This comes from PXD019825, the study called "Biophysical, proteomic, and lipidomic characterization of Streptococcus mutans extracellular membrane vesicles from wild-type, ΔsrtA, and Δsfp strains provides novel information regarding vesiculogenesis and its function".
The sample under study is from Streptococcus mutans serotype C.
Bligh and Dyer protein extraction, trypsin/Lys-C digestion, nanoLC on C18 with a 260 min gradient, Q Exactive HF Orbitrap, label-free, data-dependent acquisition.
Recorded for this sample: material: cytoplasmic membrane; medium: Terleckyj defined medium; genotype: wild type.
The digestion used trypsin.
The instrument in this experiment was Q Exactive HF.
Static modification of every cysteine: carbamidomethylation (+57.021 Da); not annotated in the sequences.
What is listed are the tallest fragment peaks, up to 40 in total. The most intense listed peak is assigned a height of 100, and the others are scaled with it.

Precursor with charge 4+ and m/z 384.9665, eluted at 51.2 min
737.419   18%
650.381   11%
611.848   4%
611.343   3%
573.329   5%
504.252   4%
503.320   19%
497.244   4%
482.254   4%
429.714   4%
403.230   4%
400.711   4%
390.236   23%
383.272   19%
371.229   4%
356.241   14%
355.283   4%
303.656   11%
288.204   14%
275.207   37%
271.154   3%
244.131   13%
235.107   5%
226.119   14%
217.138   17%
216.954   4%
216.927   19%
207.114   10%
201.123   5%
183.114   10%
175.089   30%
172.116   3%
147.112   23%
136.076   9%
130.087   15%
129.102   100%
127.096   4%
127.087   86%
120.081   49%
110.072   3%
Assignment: AMIKEVQSFIDKK - 0.99
Formula: C69H117N17O20S
Mass error: -0.8 ppm
Matched intensity: 53%
Bond coverage: 7 of 12
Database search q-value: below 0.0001
Protein: Siderophore ABC transporter substrate-binding protein (IGS65_003235, A0AAX1K482)
Position in protein: 326-338
Species: Streptococcus mutans
Precursor neutral mass: 1535.837 Da
What each peak is: {"147.112": "y1", "275.207": "y2", "390.236": "y3", "503.320": "y4", "650.381": "y5", "737.419": "y6", "611.343": "y10(2+)", "129.102": "y1-H2O", "130.087": "y1-NH3", "175.089": "a2", "371.229": "IKE internal", "120.081": "imm F", "611.848": "y10(2+) iso1"}